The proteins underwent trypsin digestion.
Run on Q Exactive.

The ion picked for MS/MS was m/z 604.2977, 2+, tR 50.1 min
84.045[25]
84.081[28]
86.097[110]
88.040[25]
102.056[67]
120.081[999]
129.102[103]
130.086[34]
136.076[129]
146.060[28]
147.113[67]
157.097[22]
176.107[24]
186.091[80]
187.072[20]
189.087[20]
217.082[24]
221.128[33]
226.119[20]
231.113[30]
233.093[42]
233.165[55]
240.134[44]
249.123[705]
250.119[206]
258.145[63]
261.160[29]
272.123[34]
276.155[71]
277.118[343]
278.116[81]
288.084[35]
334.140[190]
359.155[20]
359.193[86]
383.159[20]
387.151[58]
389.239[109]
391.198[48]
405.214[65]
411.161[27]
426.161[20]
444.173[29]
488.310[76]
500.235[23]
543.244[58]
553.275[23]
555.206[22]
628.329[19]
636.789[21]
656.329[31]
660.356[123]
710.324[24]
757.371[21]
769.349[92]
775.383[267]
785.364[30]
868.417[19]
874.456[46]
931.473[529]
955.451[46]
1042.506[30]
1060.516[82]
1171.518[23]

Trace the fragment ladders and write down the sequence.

Neutral mass 1206.581 Da (precursor m/z 604.2977, 2+).

In the y series, reading runs from the C-terminus and begins at water plus a proton (19.018):
y1 147.113: +128.095 = K
y2 276.155: +129.042 = E
y3 389.239: +113.084 = L/I
y4 488.310: +99.071 = V
y6 660.356: +172.046 = possibly D + G (order not shown)
y7 775.383: +115.027 = D
y8 874.456: +99.073 = V
y9 931.473: +57.017 = G
y10 1060.516: +129.043 = E
Mass difference, last y ion to MH+: 147.07 = F

With a proton (1.007) as the starting point, the b ladder from the N-terminus reads:
b2 277.118: +276.111 = possibly E + F (order not shown)
b3 334.140: +57.022 = G

Result: FEGVD[172.046 Da]VLEK, incomplete where a mass is shown. Read L as L or I.

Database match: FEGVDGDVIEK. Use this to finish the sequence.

Gap 172.046 -> GD (172.048)
The peptide's calculated mass is 1206.577 Da.

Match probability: 0.99
Identified fragments:
* 84.045 = immonium E-H2O
* 84.081 = immonium K-NH3
* 86.097 = immonium L/I
* 88.040 = immonium D
* 102.056 = immonium E
* 120.081 = immonium F
* 129.102 = y1-H2O+
* 130.086 = y1-NH3+
* 147.113 = y1+
* 157.097 = int GV
* 187.072 = int EG
* 249.123 = a2+
* 258.145 = y2-H2O+
* 272.123 = int GVD
* 276.155 = y2+
* 277.118 = b2+
* 288.084 = int DGD
* 334.140 = b3+
* 387.151 = int VDGD
* 389.239 = y3+
* 488.310 = y4+
* 660.356 = y6+
* 757.371 = y7-H2O+
* 775.383 = y7+
* 874.456 = y8+
* 931.473 = y9+
* 1042.506 = y10-H2O+
* 1060.516 = y10+
Likely interfering peptide: NYLFTSESVSEGHPDK, charge 3, m/z 603.95; its peaks: b2+ 278.116, y3+ 359.193, b3+ 391.198, y5+ 553.275, y7+ 769.349, y8+ 868.417, y9+ 955.451, y11+ 1171.518